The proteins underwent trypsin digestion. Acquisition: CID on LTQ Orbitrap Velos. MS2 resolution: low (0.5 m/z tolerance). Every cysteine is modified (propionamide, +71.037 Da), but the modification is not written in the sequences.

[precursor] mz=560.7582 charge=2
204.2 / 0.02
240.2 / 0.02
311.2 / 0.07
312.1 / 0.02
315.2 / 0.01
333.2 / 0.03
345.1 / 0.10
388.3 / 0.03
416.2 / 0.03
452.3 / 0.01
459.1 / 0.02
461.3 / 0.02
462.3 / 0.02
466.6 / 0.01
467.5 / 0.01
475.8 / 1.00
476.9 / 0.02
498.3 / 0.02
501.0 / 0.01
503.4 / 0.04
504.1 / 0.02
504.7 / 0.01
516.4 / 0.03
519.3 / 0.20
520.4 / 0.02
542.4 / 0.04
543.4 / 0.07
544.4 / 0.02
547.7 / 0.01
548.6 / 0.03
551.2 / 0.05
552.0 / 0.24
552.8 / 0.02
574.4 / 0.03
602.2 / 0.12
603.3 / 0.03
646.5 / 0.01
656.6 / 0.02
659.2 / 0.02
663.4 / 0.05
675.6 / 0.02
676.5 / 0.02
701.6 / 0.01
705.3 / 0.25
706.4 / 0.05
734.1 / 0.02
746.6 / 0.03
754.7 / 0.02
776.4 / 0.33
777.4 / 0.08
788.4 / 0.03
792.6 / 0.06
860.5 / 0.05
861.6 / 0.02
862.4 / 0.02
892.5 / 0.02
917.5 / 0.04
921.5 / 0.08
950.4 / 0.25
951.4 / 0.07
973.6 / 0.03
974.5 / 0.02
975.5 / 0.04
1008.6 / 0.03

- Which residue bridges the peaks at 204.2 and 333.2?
  The match is glutamate (E): gap 129.0, residue mass 129.0.

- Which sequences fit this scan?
  - GICAWGEEGK [almost certain]

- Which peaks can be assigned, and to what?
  {"y2": 204.2, "y3": 333.2, "b3": 345.1, "a4": 388.3, "b4": 416.2, "y4": 462.3, "y8^2": 475.8, "y5": 519.3, "y5 13C": 520.4, "p-18^2": 552.0, "b5": 602.2, "b5 13C": 603.3, "b6": 659.2, "y6": 705.3, "y6 13C": 706.4, "y7": 776.4, "y7 13C": 777.4, "b7": 788.4, "b8": 917.5, "y8": 950.4, "y8 13C": 951.4}

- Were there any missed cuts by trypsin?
  It has none.